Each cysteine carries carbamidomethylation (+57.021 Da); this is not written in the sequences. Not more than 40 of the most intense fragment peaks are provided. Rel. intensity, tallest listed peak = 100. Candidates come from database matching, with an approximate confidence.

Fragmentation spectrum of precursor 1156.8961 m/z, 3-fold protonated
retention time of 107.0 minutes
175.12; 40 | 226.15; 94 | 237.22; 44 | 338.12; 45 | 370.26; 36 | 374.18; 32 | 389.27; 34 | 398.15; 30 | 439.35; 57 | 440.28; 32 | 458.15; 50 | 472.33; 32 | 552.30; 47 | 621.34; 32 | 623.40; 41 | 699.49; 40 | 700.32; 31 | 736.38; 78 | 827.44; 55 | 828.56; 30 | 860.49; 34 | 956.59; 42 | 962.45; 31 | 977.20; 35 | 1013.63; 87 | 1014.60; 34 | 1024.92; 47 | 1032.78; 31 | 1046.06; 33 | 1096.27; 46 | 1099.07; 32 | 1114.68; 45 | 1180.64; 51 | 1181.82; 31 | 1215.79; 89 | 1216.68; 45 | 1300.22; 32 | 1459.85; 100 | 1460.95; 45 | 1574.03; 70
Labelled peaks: 175.12 is y1 +R | 338.12 is y2 +Y | 439.35 is y3 +T | 552.30 is y4 +L | 699.49 is y5 +F | 827.44 is y6 +Q | 956.59 is y7 +E | 1013.63 is y8 +G | 1114.68 is y9 +T | 1215.79 is y10 +T | 1459.85 is y12 +ED | 860.49 is y14(2+) +FL | 623.40 is b6 | 736.38 is b7 +L | 962.45 is b9 +PE | 1180.64 is b11 or y21(2+) | 828.56 is y6+i | 1014.60 is y8+i | 1216.68 is y10+i | 1460.95 is y12+i
Possible sequences: {"SPGAYFLPEFALSPQGSFLEDTTGEQFLTYR": "99%"}
Mass error: +3.0 ppm | Bond coverage: 15 of 30 | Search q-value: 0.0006 | Precursor neutral mass: 3467.666 Da | Residues whose order the peaks leave open: S1-F6, P8-E9, F10-S17, F18-L19, E20-D21

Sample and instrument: The proteins underwent trypsin digestion. Acquired with HCD fragmentation. Low-resolution MS/MS; allow 0.5 m/z on fragment masses.